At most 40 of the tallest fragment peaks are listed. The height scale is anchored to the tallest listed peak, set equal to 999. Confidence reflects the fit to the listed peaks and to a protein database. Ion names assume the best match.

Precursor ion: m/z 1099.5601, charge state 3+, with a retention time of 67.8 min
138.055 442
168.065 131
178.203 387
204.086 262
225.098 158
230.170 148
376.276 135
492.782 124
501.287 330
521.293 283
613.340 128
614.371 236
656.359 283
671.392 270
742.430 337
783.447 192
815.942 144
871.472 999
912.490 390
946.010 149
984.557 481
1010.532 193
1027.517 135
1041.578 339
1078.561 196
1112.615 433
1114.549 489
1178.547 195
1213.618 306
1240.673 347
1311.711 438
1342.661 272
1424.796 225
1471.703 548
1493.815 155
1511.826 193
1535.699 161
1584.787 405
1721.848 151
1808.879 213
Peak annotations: 1178.547 -> y12, 1535.699 -> y15 +EEV, 501.287 -> b3 +(+229.16)-AAE, 614.371 -> b4 +L, 671.392 -> b5 +G, 742.430 -> b6 +A, 871.472 -> b7 +E, 984.557 -> b8 +L, 1041.578 -> b9 +G, 1112.615 -> b10 +A, 1240.673 -> b11 +Q, 1311.711 -> b12 +A, 1424.796 -> b13 +I, 1511.826 -> b14 +S, 946.010 -> b17^2 +HLE, 1010.532 -> b18^2 +E, 613.340 -> y7-64, 783.447 -> y9-64, 912.490 -> y10-64, 1027.517 -> y11-64, 1114.549 -> y12-64, 1213.618 -> y13-64, 1342.661 -> y14-64, 1471.703 -> y15-64, 1584.787 -> y16-64, 1721.848 -> y17-64, 1808.879 -> y18-64, 1493.815 -> b14-18, 815.942 -> b15-18^2, 225.098 -> int(SH), 230.170 -> whole tag
Match: (+229.16)-AAELGAELGAQAISHLEEVSDEGIAAM(+15.99)AAAR [0.99]
Modified residues: a TMT 6/10/11-plex tag on the N-terminus and oxidation on M27; Elemental formula: C136[13C]4H231N38[15N]O50S; Theoretical neutral mass: 3295.6557 Da; Cleavages seen: 16 of 30; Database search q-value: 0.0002; Species: Mus musculus

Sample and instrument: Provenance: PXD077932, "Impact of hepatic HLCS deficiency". Biological source: Mus musculus. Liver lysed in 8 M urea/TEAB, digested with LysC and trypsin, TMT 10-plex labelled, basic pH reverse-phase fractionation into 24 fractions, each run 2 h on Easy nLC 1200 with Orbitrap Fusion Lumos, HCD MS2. Digest: trypsin. Fragmentation: HCD; instrument: Orbitrap Fusion Lumos.